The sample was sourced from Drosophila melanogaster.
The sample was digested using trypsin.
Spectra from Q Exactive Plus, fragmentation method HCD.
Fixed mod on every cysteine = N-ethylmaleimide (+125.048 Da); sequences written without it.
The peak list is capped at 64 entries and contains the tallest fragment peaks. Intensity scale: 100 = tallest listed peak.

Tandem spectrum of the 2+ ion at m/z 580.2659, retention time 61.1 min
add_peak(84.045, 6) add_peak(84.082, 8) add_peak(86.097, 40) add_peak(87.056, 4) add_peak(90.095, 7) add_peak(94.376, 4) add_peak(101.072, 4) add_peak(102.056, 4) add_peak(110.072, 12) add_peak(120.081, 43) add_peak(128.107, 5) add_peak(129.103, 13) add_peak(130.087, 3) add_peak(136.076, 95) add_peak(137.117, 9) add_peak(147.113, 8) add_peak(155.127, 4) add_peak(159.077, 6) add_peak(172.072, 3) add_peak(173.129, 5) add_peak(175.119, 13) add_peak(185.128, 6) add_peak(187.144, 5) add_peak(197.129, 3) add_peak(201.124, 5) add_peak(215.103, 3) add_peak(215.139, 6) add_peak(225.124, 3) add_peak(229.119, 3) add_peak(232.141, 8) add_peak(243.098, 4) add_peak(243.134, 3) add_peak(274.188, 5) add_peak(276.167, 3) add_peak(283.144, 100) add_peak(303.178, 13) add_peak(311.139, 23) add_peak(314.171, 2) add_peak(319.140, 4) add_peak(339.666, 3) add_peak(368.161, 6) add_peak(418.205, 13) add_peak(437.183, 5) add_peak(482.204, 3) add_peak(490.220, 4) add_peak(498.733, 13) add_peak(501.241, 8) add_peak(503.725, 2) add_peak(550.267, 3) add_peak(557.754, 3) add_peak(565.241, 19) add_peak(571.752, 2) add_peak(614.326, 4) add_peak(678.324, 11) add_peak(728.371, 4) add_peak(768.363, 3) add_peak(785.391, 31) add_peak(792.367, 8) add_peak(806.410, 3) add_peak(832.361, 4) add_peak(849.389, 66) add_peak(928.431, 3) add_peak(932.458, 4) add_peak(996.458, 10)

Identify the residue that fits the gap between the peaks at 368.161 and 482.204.
The residue matching the gap of 114.043 is asparagine (N), residue mass 114.043.

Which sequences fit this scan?
YFGNLM(+15.99)DAGR (confidence 99%)

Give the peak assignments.
imm. L/I: 86.097
imm. N: 87.056
imm. F: 120.081
imm. Y: 136.076
internal GN: 172.072
y1: 175.119
y2: 232.141
a2: 283.144
y3: 303.178
b2: 311.139
internal FGN: 319.140
y6 2+: 339.666
b3: 368.161
y4: 418.205
b4: 482.204
y9-NH3 2+: 490.220
y9 2+: 498.733
y5-CH4SO: 501.241
y5: 565.241
p-NH3 2+: 571.752
y6-CH4SO: 614.326
y6: 678.324
y7-CH4SO: 728.371
y8-CH4SO: 785.391
y7: 792.367
y8-NH3: 832.361
y8: 849.389
y9-CH4SO: 932.458
y9: 996.458

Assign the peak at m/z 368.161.
Peak at m/z 368.161, assigned b3: the first 3 residues (YFG), charge 1+.

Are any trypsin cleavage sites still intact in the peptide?
It has none.